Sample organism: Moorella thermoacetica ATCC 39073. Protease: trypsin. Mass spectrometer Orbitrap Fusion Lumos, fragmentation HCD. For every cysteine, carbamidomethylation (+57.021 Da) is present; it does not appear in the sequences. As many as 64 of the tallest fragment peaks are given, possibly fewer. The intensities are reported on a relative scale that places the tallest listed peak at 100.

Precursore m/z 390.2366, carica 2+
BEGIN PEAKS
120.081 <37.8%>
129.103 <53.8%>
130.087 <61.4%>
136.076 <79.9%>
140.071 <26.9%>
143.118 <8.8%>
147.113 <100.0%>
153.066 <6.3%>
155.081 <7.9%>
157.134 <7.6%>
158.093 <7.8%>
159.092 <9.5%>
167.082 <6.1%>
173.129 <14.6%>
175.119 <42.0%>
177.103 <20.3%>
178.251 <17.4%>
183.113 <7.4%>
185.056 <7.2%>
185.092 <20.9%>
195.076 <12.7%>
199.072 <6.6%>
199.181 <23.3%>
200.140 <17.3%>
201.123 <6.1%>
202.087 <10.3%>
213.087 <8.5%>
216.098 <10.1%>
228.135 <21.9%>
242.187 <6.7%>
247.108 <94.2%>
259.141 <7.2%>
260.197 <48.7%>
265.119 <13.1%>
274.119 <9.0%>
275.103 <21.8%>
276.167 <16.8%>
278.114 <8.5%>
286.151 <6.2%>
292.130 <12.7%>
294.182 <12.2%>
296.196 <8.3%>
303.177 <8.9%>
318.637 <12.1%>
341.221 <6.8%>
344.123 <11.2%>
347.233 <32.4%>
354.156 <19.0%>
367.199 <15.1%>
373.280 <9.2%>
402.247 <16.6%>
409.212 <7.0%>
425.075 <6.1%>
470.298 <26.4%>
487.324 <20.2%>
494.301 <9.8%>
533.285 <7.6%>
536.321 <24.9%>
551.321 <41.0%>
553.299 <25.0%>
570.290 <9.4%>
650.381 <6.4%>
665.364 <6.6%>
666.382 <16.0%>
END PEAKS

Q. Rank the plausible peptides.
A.
  ILSVGYK (prob. 98%)

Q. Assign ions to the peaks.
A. 147.11 (y1) | 367.20 (y3) | 553.30 (y5) | 666.38 (y6) | 470.30 (b5) | 129.10 (y1-H2O) | 130.09 (y1-NH3) | 296.20 (b3-H2O) | 199.18 (a2) | 136.08 (imm. Y)

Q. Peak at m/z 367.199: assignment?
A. Peak at m/z 367.199, assigned y3: the last 3 residues (GYK), charge 1+.